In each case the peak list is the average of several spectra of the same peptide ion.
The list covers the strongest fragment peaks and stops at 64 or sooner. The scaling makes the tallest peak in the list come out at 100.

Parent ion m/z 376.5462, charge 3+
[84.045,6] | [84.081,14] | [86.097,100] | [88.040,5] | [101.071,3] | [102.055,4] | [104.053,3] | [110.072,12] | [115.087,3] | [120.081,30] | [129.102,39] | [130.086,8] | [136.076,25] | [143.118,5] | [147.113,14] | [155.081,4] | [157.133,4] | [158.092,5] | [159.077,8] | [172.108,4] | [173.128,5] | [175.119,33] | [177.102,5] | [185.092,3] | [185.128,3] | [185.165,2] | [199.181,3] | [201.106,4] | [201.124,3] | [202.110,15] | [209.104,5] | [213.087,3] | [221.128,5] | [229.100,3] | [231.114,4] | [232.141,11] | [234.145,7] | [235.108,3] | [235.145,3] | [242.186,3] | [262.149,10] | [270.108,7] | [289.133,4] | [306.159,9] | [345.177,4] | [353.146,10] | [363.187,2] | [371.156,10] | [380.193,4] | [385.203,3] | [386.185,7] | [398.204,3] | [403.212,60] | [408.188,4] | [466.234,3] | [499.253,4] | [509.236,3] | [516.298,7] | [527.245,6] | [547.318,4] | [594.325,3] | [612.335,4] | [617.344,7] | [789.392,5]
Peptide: IKPGN(deam)TLPMR
Match probability: 98%
Formula: C49H86N14O14S
Backbone bonds with an ion: 7 of 9
Protein match: Large ribosomal subunit protein uL2 (rplB, P60422)
Position in protein: 124-133
Order not shown by the fragments: I1-K2, G4-N5
What each peak is:
[84.045,6] "none" | [84.081,14] "imm(K-NH3)" | [86.097,100] "imm(L/I)" | [88.040,5] "none" | [101.071,3] "none" | [102.055,4] "none" | [104.053,3] "imm(M)" | [110.072,12] "none" | [115.087,3] "none" | [120.081,30] "none" | [129.102,39] "none" | [130.086,8] "none" | [136.076,25] "none" | [143.118,5] "none" | [147.113,14] "none" | [155.081,4] "int PG" | [157.133,4] "none" | [158.092,5] "y1-NH3" | [159.077,8] "none" | [172.108,4] "none" | [173.128,5] "none" | [175.119,33] "y1" | [177.102,5] "none" | [185.092,3] "none" | [185.128,3] "none" | [185.165,2] "none" | [199.181,3] "none" | [201.106,4] "int PM-CO" | [201.124,3] "none" | [202.110,15] "y3^2" | [209.104,5] "none" | [213.087,3] "none" | [221.128,5] "none" | [229.100,3] "int PM" | [231.114,4] "none" | [232.141,11] "none" | [234.145,7] "none" | [235.108,3] "none" | [235.145,3] "none" | [242.186,3] "b2" | [262.149,10] "none" | [270.108,7] "int PGN(deam)" | [289.133,4] "y2-NH3" | [306.159,9] "y2" | [345.177,4] "none" | [353.146,10] "none" | [363.187,2] "none" | [371.156,10] "int PGN(deam)T" | [380.193,4] "none" | [385.203,3] "y3-H2O" | [386.185,7] "y3-NH3" | [398.204,3] "int KPGN(deam)" | [403.212,60] "y3" | [408.188,4] "none" | [466.234,3] "none" | [499.253,4] "none" | [509.236,3] "none" | [516.298,7] "y4" | [527.245,6] "none" | [547.318,4] "none" | [594.325,3] "b6-H2O" | [612.335,4] "b6" | [617.344,7] "y5" | [789.392,5] "y7"

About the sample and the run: Taxon: Escherichia coli. The data were collected using HCD fragmentation.